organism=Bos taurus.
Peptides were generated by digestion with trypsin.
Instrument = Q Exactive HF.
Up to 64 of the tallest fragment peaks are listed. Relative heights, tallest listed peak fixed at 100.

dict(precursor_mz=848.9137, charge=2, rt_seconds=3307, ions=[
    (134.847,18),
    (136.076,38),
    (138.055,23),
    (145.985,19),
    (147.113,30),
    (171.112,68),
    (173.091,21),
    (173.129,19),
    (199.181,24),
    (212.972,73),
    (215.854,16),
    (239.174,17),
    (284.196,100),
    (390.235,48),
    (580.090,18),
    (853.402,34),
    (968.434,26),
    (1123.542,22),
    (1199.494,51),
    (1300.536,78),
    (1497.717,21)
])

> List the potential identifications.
{"AVLITGC(pam)DSGFGN(deam)ATAK": "98%"}

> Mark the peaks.
y1 (147.113), b2 (171.112), int. AT (173.091), b3 (284.196), y4 (390.235), y9 (853.402), y10 (968.434), y12 (1199.494), y13 (1300.536)

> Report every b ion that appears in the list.
b2 and b3.